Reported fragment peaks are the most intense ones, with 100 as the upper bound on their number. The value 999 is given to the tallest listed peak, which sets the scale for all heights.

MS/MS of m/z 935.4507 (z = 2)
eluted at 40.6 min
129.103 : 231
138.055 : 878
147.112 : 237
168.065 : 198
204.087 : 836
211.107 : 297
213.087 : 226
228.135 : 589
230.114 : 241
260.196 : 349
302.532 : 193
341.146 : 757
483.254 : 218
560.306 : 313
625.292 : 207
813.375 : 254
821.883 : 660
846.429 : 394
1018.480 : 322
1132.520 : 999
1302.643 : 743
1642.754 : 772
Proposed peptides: {"VQPDQGLNGDNTAANDIK": "very high, 99%"}
Modifications: none | Elemental formula: C76H124N24O31 | Theoretical neutral mass: 1868.8864 Da | Precursor error: +0.2 ppm | Intensity explained: 67% | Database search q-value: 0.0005 | Observed mass: 1868.887 Da
Ions assigned:
y11	1132.520
y16	1642.754
int. QPD	341.146
y16++	821.883
b2	228.135
y8	846.429
y2	260.196
y10	1018.480
y5	560.306
b2-NH3	211.107
y16-NH3++	813.375
y1	147.112
y1-H2O	129.103
int. PD	213.087
b6	625.292

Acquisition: The sample material stems from Dreissena polymorpha. The protease here was trypsin. Measurements were performed with Q Exactive HF as the instrument.